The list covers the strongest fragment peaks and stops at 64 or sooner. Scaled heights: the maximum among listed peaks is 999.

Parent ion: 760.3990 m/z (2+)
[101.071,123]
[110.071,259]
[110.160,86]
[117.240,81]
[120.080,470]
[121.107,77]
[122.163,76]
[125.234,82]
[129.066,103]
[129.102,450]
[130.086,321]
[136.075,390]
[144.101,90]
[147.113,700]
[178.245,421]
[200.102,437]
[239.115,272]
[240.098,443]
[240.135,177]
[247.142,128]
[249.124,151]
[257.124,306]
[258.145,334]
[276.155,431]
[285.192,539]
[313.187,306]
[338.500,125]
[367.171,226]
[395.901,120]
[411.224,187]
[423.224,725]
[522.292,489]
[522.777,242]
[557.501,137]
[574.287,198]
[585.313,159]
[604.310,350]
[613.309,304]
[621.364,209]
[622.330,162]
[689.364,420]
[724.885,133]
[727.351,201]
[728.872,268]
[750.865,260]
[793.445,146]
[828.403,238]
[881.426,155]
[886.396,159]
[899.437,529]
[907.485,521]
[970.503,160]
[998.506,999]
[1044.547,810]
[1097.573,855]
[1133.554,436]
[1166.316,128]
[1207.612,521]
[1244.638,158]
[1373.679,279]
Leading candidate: AAGLYHNTAVVFEK
Probability correct: 0.99
Mods: none
Monoisotopic mass: 1518.7831 Da
Precursor mass error: +0.2 ppm
Share of listed intensity explained: 74%
Backbone bonds with an ion: 13 of 13
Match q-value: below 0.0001
Observed mass: 1518.783 Da
Fragment matches: 998.506 -> b10, 1097.573 -> b11, 1044.547 -> y9, 423.224 -> y3, 147.113 -> y1, 285.192 -> a4, 899.437 -> b9, 907.485 -> y8, 1207.612 -> y10, 522.292 -> y4, 120.080 -> immonium F, 129.102 -> y1-H2O, 200.102 -> b3, 276.155 -> y2, 689.364 -> y12^2, 136.075 -> immonium Y, 604.310 -> y10^2, 258.145 -> y2-H2O, 130.086 -> y1-NH3, 313.187 -> b4, 613.309 -> b6, 1373.679 -> b13, 110.071 -> immonium H, 522.777 -> y9^2, 828.403 -> b8, 621.364 -> y5, 727.351 -> b7, 585.313 -> a6, 1244.638 -> b12, 881.426 -> b9-H2O, 793.445 -> y7, 724.885 -> y13^2, 247.142 -> int. VF, 101.071 -> int. AG-CO, 129.066 -> int. AG

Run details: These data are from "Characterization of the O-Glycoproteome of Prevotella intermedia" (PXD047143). Origin (species): Prevotella intermedia ATCC 25611 = DSM 20706. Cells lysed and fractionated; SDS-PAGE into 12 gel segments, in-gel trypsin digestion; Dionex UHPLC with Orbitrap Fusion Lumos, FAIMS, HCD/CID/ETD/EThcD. Sample details: strain: ATCC 25611. The protease here was trypsin. The measurements were made on Orbitrap Fusion Lumos.